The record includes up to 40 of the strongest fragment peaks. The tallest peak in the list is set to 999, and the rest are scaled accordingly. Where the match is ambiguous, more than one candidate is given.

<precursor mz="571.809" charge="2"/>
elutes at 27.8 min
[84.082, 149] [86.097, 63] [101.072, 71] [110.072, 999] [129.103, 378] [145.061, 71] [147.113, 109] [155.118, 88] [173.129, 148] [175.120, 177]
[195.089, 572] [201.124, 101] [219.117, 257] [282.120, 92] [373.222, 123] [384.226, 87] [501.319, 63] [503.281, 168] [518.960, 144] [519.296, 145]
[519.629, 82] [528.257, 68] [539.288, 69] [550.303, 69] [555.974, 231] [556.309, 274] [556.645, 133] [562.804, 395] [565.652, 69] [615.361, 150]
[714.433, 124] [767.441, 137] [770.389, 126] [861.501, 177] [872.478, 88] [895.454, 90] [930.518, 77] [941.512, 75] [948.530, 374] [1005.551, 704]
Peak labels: 175.120 [y1]; 373.222 [y3]; 501.319 [y4]; 615.361 [y5]; 714.433 [y6]; 861.501 [y7]; 948.530 [y8]; 1005.551 [y9]; 503.281 [y9 2+]; 195.089 [b2]; 282.120 [b3]; 528.257 [b5]; 930.518 [y8-H2O]; 562.804 [prec-H2O 2+]; 145.061 [internal-GS]; 84.082 [K-NH3 immonium]; 110.072 [H immonium]
Plausible peptides: {"HGSFVNKPTR": "very strong, 99%"}
Molecular formula: C50H79N17O14
Intensity explained: 60%
Bond coverage: 8 of 9
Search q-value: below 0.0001
From protein: SHC-transforming protein 1 (SHC1, P29353)
Measured neutral mass: 1141.603 Da
Order not shown by the fragments: P8-T9

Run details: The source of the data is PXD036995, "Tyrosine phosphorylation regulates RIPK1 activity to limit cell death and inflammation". The sample analysed here came from Homo sapiens. Recorded for this sample: strain: HEK293T; material: cells; genotype: overexpression of Flag-tagged human RIPK1; treatment: anti-Flag pull-down of Flag-RIPK1; extract: anti-Flag immunoprecipitate, in-gel tryptic digest. The proteins underwent trypsin digestion. The peptide ions were fragmented by HCD; the mass spectrometer was Orbitrap Fusion.